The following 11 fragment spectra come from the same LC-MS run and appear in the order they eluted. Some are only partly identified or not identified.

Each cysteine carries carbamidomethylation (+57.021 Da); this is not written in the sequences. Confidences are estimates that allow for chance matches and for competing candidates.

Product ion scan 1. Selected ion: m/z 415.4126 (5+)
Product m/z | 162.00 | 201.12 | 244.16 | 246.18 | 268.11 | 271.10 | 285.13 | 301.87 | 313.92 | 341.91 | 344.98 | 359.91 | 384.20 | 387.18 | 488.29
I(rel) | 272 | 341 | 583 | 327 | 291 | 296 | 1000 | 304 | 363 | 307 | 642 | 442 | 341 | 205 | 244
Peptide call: FHVEEEGK[+114.0429]GKDASGNKVK - less likely; or FHVEEEGKGK[+114.0429]DASGNKVK - less likely; or FHVEEEGKGKDASGNK[+114.0429]VK - less likely
The fragments leave the site open.
Marked peaks for the leading candidate:
246.18: y2
285.13: b2
384.20: b3

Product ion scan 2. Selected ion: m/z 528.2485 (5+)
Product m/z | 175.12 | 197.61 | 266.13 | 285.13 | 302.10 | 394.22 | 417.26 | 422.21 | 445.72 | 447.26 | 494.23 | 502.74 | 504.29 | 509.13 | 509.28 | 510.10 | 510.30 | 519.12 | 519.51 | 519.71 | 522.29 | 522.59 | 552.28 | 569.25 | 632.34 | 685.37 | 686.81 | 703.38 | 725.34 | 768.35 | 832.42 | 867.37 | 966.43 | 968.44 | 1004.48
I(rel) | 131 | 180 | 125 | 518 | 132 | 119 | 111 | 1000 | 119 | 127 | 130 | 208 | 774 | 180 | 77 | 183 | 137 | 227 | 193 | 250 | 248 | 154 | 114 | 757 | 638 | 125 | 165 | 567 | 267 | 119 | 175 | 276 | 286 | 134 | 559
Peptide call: HQGVM[+15.9949]VGMGQKDSYVGDEAQSK[+114.0429]R - almost certain
PTMs: oxidation on M5 and a diglycine remnant of ubiquitin on K22 | Precursor mass error: -0.4 ppm
Marked peaks:
175.12: y1
266.13: b2
285.13: b5²⁺
302.10: int(GDE)
394.22: a4
417.26: y2
422.21: b4
494.23: y8-NH3²⁺
502.74: y8²⁺
504.29: y3
552.28: y9²⁺
569.25: b5
632.34: y4
685.37: y5-H2O
703.38: y5
725.34: b7
832.42: y6
1004.48: y8

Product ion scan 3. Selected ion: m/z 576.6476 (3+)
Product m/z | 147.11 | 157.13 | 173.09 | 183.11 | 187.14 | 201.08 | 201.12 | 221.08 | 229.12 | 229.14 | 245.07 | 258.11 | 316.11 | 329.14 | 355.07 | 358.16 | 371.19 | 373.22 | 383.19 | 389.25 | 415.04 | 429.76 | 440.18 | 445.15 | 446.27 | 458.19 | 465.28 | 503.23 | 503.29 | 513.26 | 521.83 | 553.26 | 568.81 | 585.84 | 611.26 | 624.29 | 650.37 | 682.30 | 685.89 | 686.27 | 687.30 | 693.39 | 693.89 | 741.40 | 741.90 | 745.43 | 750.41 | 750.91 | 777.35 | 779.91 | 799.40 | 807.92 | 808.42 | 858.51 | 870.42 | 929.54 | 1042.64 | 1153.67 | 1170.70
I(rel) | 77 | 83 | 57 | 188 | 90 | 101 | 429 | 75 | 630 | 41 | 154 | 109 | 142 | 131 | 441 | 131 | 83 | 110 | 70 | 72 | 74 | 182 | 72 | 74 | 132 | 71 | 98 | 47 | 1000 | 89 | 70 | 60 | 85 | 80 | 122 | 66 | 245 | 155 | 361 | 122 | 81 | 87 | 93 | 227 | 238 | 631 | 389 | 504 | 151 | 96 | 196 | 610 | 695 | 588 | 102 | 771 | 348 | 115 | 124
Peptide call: LDEEIAQKNNALK[+114.0429]K - about even; or LDEEIAQKNNALKK[+114.0429] - less likely
The fragments leave the site open.
Marked peaks for the leading candidate:
147.11: y1
201.12: a2
229.12: b2
358.16: b3
389.25: y2
465.28: y7²⁺
685.89: y11²⁺
741.40: y12-H2O²⁺
741.90: y12-NH3²⁺
750.41: y12²⁺
750.91: y12²⁺ iso1
799.40: y13-NH3²⁺
807.92: y13²⁺
808.42: y13²⁺ iso1
929.54: y7

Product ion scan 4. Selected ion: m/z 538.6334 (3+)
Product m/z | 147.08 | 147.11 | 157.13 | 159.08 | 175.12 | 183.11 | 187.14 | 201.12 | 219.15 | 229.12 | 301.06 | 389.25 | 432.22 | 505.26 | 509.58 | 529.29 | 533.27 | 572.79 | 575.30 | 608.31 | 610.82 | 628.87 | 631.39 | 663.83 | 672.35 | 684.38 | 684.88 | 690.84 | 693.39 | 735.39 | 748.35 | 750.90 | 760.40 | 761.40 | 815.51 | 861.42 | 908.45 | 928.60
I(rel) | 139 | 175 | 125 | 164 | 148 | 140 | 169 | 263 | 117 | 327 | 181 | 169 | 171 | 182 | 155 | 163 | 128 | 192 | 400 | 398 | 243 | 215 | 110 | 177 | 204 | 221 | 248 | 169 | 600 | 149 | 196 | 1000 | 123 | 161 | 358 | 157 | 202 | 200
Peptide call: LDEAEQLALK[+114.0429]GGKK - about even; or LDEAEQIALK[+114.0429]GGKK - about even; or LDEAEQLALKGGK[+114.0429]K - less likely
Marked peaks for the leading candidate:
147.11: y1
201.12: a2
229.12: b2
389.25: y4
628.87: y11²⁺
631.39: y5
684.38: y12-H2O²⁺
684.88: y12-NH3²⁺
693.39: y12²⁺
750.90: y13²⁺
815.51: y7
928.60: y8

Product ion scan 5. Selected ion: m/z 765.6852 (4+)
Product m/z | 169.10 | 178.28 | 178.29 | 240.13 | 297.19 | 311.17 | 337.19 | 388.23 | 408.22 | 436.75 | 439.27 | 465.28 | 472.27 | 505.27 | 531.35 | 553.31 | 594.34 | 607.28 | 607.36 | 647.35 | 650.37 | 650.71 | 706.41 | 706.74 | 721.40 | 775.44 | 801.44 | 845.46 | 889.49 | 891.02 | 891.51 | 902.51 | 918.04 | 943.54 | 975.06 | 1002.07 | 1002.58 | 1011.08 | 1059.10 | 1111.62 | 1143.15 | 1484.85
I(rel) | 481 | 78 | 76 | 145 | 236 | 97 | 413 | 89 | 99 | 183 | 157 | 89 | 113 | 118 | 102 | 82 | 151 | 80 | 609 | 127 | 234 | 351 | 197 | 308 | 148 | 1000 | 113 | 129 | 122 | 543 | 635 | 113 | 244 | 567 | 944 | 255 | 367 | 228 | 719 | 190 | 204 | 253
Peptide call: KPAAAPAPAPAPAPAPAKPKEEK[+114.0429]IDLSAIK - about even; or KPAAAPAPAPAPAPAPAKPK[+114.0429]EEKIDLSAIK - less likely; or KPAAAPAPAPAPAPAPAK[+114.0429]PKEEKIDLSAIK - less likely
The fragments leave the site open.
Marked peaks for the leading candidate:
169.10: int(PA)
240.13: int(PAA)
297.19: b3
311.17: int(PAAA)
337.19: int(APAP)
388.23: b9²⁺
408.22: int(PAAAP)
436.75: b10²⁺
439.27: b5
465.28: int(PAPAK)
472.27: b11²⁺
531.35: y5
594.34: y15³⁺
607.36: b7
650.37: y17³⁺
650.71: y17³⁺ iso1
706.41: y19³⁺
706.74: y19³⁺ iso1
775.44: b9
891.02: y15²⁺
943.54: b11
975.06: y17²⁺
1002.07: y18-NH3²⁺
1002.58: y18-NH3²⁺ iso1
1059.10: y19²⁺
1111.62: b13
1143.15: y21²⁺
1484.85: y12

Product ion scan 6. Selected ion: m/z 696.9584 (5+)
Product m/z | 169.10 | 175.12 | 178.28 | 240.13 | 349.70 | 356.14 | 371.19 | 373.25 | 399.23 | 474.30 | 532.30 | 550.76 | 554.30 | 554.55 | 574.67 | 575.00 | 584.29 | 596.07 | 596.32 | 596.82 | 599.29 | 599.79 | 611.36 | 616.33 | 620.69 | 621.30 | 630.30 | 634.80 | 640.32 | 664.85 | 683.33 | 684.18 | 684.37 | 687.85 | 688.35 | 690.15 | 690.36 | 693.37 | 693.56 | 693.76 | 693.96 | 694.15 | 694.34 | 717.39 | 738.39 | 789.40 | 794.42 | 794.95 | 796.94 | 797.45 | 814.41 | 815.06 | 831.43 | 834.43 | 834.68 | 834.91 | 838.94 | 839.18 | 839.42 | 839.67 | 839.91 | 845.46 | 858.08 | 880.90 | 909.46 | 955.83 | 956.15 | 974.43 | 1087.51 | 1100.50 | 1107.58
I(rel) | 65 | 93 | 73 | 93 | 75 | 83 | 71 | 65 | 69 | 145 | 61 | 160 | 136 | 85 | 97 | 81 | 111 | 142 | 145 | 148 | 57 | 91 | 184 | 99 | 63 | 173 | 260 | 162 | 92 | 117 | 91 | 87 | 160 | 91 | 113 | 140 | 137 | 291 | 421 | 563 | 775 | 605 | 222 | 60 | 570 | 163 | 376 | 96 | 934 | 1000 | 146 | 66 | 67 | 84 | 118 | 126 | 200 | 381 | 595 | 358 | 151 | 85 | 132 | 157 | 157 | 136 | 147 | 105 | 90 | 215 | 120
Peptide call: KTEEKPEEEPAPEEHKPQSLQELVSHTVVR - highly likely
PTMs: none | Precursor mass error: +0.7 ppm
Marked peaks:
169.10: int(PA)
175.12: y1
349.70: y6²⁺
356.14: int(PEE)
371.19: int(LQE)
373.25: y3
399.23: y7²⁺
474.30: y4
550.76: b9²⁺
554.30: int(PQSLQ)
599.29: b10²⁺
611.36: y5
616.33: b5
621.30: int(PEEHK)
630.30: b16³⁺
634.80: b11²⁺
683.33: b12²⁺
693.37: prec-H2O⁵⁺
693.56: prec-NH3⁵⁺
693.76: prec-NH3⁵⁺ iso1
693.96: prec-NH3⁵⁺ iso2
738.39: y19³⁺
794.42: y21³⁺
796.94: y14²⁺
797.45: y7
880.90: b15²⁺
955.83: y25³⁺
1100.50: b9

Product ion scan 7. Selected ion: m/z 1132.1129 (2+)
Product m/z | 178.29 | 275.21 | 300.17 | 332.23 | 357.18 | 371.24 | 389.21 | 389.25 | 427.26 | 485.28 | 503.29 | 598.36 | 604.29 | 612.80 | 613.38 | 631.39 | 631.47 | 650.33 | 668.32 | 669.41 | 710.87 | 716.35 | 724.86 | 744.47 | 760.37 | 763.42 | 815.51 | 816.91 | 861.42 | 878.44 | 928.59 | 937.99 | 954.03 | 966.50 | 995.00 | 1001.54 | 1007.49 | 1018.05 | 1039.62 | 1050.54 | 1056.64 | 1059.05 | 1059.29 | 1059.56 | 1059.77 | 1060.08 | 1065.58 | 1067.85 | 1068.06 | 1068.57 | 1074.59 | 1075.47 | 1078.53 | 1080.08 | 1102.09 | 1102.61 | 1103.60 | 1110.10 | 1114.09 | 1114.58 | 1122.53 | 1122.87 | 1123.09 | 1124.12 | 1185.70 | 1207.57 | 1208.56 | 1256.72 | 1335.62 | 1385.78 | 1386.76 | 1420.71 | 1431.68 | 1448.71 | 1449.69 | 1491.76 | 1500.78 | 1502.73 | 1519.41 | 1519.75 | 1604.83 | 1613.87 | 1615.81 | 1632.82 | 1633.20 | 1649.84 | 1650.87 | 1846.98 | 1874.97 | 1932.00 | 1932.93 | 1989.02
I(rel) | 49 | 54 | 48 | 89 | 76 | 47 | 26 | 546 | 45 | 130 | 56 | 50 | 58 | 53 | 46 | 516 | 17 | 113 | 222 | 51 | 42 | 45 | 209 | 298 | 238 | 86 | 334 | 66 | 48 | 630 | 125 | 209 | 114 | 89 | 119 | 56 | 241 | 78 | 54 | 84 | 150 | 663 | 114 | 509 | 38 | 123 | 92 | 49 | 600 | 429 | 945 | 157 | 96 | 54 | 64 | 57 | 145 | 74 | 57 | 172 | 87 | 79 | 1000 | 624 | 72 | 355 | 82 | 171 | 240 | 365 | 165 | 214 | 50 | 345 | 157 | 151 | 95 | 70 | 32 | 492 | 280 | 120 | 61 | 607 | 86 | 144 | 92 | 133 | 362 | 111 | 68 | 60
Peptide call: DLQHRLDEAEQLALK[+114.0429]GGKK - about even; or DLQHRLDEAEQIALK[+114.0429]GGKK - about even; or DLQHRLDEAEQLALKGGK[+114.0429]K - less likely
Marked peaks for the leading candidate:
275.21: y2
300.17: int(K[+114.0429]G)
332.23: y3
357.18: int(K[+114.0429]GG)
371.24: y4-H2O
389.25: y4
427.26: int(ALK[+114.0429])
485.28: int(K[+114.0429]GGK)
604.29: b10²⁺
631.39: y5
650.33: b5
668.32: b11²⁺
716.35: b12-NH3²⁺
724.86: b12²⁺
744.47: y6
760.37: b13²⁺
763.42: b6
815.51: y7
816.91: b14²⁺
861.42: b7-NH3
878.44: b7
928.59: y8
937.99: b15²⁺
954.03: y16²⁺
966.50: b16²⁺
995.00: b17²⁺
1007.49: b8
1018.05: y17²⁺
1039.62: y9-NH3
1050.54: b18-NH3²⁺
1056.64: y9
1059.05: b18²⁺
1065.58: y18-H2O²⁺
1074.59: y18²⁺
1078.53: b9
1123.09: prec-H2O²⁺
1185.70: y10
1207.57: b10
1256.72: y11
1335.62: b11
1385.78: y12
1420.71: a12
1431.68: b12-NH3
1448.71: b12
1491.76: a13
1500.78: y13
1502.73: b13-NH3
1519.75: b13
1604.83: a14
1613.87: y14
1615.81: b14-NH3
1632.82: b14
1874.97: b15
1932.00: b16
1989.02: b17

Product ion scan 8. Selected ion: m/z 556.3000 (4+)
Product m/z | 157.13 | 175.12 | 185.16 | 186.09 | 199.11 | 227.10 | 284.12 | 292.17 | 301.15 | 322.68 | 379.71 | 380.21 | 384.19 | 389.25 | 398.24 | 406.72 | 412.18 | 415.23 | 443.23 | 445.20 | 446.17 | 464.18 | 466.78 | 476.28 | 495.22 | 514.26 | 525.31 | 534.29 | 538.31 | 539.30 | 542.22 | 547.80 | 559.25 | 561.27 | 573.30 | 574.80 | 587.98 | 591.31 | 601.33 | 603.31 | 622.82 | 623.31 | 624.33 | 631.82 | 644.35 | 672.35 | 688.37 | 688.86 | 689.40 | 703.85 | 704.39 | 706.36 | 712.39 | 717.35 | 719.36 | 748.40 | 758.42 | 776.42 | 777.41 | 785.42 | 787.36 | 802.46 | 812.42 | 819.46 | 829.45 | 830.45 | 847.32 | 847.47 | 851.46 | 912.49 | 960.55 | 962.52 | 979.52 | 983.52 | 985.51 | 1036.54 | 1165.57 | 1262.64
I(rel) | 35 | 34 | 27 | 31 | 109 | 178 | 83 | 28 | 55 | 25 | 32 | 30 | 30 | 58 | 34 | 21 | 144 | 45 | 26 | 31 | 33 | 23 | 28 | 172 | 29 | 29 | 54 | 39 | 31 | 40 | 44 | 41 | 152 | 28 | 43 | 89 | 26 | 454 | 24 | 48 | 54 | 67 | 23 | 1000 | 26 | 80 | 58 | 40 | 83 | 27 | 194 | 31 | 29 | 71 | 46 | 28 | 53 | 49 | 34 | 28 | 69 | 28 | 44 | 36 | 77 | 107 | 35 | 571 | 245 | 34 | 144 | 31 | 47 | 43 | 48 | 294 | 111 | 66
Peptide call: YKVLNASAIPEGQFIDSK[+114.0429]K - almost certain
PTMs: a diglycine remnant of ubiquitin on K18 | Precursor mass error: -1.5 ppm
Marked peaks:
186.09: int(NA)
199.11: int(PE-CO)
227.10: int(PE)
284.12: int(PEG)
292.17: b2
379.71: b7-H2O²⁺
380.21: b7-NH3²⁺
389.25: y2
412.18: int(PEGQ)
415.23: b8-H2O²⁺
445.20: int(DSK[+114.0429])
476.28: y3
559.25: int(PEGQF)
573.30: y4-H2O
591.31: y4
601.33: b5-NH3
622.82: y10-H2O²⁺
623.31: y10-NH3²⁺
631.82: y10²⁺
644.35: y17³⁺
688.37: y11²⁺
689.40: b6
704.39: y5
758.42: b7-H2O
776.42: b7
829.45: b8-H2O
830.45: b8-NH3
847.47: b8
851.46: y6
960.55: b9
979.52: y7
1036.54: y8
1165.57: y9
1262.64: y10

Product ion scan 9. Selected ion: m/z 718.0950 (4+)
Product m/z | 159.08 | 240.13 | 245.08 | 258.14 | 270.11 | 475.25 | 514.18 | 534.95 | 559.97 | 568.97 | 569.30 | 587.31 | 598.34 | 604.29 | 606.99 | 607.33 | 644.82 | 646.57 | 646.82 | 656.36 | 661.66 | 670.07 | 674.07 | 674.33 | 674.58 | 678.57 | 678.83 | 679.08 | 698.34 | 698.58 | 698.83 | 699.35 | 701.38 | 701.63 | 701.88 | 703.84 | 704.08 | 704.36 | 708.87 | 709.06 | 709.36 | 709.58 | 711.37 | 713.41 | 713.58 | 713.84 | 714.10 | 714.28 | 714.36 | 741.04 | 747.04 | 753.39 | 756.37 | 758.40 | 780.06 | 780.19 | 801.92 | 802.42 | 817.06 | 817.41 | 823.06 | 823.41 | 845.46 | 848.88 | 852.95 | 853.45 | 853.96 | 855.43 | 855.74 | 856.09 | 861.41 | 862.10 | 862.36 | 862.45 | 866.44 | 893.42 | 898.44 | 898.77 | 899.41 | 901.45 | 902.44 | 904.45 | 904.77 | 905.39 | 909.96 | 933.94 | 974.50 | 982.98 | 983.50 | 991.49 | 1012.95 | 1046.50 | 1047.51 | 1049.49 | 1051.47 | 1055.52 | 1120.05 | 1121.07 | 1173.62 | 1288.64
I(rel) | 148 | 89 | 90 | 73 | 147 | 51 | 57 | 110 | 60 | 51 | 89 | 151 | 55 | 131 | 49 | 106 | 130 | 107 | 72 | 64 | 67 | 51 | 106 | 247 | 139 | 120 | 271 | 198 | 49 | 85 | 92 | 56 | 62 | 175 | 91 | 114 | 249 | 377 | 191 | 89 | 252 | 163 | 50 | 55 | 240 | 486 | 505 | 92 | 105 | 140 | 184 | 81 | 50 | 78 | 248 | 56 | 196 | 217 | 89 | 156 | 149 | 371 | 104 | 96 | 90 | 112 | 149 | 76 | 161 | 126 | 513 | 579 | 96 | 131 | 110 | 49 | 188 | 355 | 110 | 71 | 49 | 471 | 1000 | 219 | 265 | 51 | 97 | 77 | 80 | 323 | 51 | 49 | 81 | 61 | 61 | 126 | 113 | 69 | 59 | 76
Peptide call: GTEDEVEKYSESVKDAQEKLEQAEK - almost certain
PTMs: none | Precursor mass error: -0.1 ppm
Marked peaks:
159.08: b2
258.14: y2-H2O
270.11: b3-H2O
475.25: y4
514.18: b5-H2O
534.95: y14³⁺
587.31: y10²⁺
604.29: y5
644.82: y11²⁺
678.57: y23⁴⁺
708.87: y12²⁺
713.58: prec-H2O⁴⁺
713.84: prec-NH3⁴⁺
714.10: prec-NH3⁴⁺ iso1
747.04: y19³⁺
758.40: y13²⁺
780.06: y20³⁺
801.92: y14²⁺
802.42: y14²⁺ iso1
823.06: y21³⁺
845.46: y7
848.88: b15²⁺
861.41: y22³⁺
866.44: y15²⁺
901.45: y16-NH3²⁺
904.45: y23³⁺
909.96: y16²⁺
974.50: y8
982.98: y17-NH3²⁺
991.49: y17²⁺
1012.95: b18²⁺
1051.47: b9
1055.52: y18²⁺
1120.05: y19²⁺
1173.62: y10
1288.64: y11

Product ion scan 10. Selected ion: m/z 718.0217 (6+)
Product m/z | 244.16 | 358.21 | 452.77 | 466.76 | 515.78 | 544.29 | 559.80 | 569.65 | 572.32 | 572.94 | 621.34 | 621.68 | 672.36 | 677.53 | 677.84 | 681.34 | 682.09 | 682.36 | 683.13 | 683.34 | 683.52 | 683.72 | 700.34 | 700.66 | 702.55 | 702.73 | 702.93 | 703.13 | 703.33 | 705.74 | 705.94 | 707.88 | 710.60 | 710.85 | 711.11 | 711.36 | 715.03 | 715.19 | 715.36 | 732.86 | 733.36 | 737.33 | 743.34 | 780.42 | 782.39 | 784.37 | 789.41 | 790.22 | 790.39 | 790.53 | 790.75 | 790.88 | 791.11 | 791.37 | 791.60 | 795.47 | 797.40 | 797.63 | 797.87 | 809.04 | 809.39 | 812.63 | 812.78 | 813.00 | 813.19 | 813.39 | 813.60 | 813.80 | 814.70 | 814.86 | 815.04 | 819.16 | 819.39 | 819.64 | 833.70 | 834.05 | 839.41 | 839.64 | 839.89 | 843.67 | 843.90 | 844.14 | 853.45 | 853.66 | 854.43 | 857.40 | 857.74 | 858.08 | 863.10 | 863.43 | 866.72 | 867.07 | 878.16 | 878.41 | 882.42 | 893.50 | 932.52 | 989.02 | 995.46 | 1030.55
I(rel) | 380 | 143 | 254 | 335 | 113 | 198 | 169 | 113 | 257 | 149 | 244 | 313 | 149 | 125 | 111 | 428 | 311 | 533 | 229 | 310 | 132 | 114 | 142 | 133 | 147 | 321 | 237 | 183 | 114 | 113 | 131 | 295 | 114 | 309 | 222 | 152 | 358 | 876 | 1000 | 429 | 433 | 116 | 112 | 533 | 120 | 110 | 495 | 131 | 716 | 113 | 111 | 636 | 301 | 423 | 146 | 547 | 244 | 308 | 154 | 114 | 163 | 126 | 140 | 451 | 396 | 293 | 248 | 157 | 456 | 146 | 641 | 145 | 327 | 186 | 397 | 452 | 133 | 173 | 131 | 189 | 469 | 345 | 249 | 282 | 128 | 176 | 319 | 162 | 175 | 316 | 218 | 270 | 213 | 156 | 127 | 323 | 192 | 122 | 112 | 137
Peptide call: LRQFHLHWGSSDDHGSEHTVDGVKYAAELHLVHWNPK - almost certain
PTMs: none | Precursor mass error: -0.7 ppm
Marked peaks:
244.16: y2
358.21: y3
466.76: b7²⁺
515.78: y8²⁺
544.29: y4
559.80: b8²⁺
572.32: y9²⁺
572.94: b14³⁺
621.34: y16³⁺
621.68: y16³⁺ iso1
672.36: y11²⁺
681.34: y5
707.88: y12²⁺
715.03: prec-H2O⁶⁺
715.19: prec-NH3⁶⁺
715.36: prec-NH3⁶⁺ iso1
732.86: b12²⁺
733.36: b12²⁺ iso1
743.34: b19³⁺
780.42: y6
789.41: y13²⁺
795.47: b6
814.70: b21³⁺
833.70: b22³⁺
853.45: y14²⁺
863.10: y23³⁺
863.43: y23³⁺ iso1
866.72: b23³⁺
878.41: b15-H2O²⁺
893.50: y7
932.52: b7
989.02: y17²⁺
995.46: b17²⁺
1030.55: y8

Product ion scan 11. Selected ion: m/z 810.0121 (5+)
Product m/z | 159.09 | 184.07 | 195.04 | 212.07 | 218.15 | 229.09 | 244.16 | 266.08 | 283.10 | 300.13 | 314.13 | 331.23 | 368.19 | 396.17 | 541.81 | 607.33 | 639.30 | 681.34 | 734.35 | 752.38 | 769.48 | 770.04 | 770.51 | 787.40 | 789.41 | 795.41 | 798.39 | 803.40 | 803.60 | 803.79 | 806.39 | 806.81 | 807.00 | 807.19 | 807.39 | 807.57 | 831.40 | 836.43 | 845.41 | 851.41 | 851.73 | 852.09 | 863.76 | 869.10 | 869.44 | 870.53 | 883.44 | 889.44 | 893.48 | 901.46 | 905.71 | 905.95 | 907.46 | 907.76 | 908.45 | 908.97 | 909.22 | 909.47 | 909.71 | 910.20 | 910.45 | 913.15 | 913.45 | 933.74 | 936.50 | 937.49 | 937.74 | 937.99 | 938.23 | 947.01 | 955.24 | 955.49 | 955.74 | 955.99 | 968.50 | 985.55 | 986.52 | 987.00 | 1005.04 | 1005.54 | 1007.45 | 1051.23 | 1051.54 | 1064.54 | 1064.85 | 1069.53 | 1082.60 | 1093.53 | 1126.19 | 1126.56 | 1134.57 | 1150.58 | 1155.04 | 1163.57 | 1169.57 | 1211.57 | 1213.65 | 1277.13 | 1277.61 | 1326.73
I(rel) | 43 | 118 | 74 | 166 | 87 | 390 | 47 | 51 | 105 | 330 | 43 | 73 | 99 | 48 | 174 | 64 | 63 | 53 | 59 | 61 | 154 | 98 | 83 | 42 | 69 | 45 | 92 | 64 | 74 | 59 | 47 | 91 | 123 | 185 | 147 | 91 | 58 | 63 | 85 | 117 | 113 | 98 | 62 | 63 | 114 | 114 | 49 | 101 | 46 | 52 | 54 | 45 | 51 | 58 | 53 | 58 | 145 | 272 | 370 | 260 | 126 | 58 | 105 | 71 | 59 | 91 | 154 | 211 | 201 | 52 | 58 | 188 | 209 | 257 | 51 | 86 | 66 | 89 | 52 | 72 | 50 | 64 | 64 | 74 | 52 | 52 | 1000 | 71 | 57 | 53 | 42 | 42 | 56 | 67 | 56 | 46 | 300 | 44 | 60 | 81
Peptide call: NNAITMNHHLYTEAWNKDKTTVHIMPDTPEVILAK - highly likely
PTMs: none | Precursor mass error: +1.3 ppm
Marked peaks:
159.09: imm(W)
212.07: b2-NH3
218.15: y2
229.09: b2
283.10: b3-NH3
300.13: b3
314.13: int(PDT)
331.23: y3
541.81: y10²⁺
607.33: y11²⁺
639.30: int(PDTPEV)
769.48: y7
870.53: y8
913.15: y24³⁺
985.55: y9
1082.60: y10
1134.57: y29³⁺
1213.65: y11
1326.73: y12

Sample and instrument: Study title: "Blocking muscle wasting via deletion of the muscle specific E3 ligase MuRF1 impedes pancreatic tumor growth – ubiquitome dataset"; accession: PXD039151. The origin of the sample is Mus musculus. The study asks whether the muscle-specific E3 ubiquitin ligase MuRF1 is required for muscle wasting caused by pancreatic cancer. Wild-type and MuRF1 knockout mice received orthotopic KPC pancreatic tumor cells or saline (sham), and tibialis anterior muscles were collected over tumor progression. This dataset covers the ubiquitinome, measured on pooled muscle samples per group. Recorded for this sample: material: tibialis anterior muscle (pooled); extract: diGly (K-ε-GG) ubiquitin remnant peptide enrichment. The digest was prepared with trypsin. Note that the data were acquired on Orbitrap Fusion Lumos with HCD fragmentation.